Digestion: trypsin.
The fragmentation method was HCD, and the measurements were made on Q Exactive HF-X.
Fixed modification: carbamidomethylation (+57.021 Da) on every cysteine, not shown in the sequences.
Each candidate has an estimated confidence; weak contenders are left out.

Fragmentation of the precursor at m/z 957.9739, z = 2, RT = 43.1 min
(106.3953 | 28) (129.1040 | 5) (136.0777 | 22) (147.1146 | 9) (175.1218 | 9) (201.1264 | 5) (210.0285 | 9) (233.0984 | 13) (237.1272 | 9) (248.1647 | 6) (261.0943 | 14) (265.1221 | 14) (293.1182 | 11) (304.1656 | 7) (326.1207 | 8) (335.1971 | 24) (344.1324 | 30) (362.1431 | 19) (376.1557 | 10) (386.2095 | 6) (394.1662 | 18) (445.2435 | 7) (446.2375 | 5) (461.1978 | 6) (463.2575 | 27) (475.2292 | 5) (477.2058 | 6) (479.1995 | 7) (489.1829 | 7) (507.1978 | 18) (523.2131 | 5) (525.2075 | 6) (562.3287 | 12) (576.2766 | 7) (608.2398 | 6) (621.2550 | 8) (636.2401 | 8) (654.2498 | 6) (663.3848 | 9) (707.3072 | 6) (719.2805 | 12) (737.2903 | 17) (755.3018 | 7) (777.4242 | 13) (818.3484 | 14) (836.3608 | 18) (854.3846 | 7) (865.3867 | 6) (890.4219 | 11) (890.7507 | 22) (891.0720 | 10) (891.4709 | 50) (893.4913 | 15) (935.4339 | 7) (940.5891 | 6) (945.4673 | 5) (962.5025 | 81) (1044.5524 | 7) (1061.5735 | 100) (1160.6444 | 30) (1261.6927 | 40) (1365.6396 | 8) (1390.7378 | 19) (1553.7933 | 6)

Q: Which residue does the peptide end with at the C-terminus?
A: Lysine [K].

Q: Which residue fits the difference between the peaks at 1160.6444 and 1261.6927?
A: gap=101.0483; residue=threonine (T); residue mass=101.0477

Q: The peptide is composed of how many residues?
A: 17 residues in total.

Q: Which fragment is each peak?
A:
- y1, 147.1146
- y2, 248.1647
- y3, 335.1971
- y4, 463.2575
- y5, 562.3287
- y7, 777.4242
- y8, 891.4709
- y8(2+), 446.2375
- y9, 962.5025
- y10, 1061.5735
- y11, 1160.6444
- y12, 1261.6927
- y13, 1390.7378
- y14, 1553.7933
- b2, 261.0943
- b3, 362.1431
- b4, 525.2075
- b5, 654.2498
- b6, 755.3018
- y1-H2O, 129.1040
- y4-H2O, 445.2435
- y10-NH3, 1044.5524
- b3-H2O, 344.1324
- b4-H2O, 507.1978
- b5-H2O, 636.2401
- b6-H2O, 737.2903
- b7-H2O, 836.3608
- b8-H2O, 935.4339
- a2, 233.0984
- int TV, 201.1264
- int TY-CO, 237.1272
- int TY, 265.1221
- int YE, 293.1182
- int TYE-H2O, 376.1557
- int TYE, 394.1662
- imm(Y), 136.0777

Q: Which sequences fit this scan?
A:
1. EMTYETVVANNTVQSTK - firm, 99%

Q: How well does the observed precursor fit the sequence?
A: The m/z should be 957.9593 in theory, so the error is +15.2 ppm.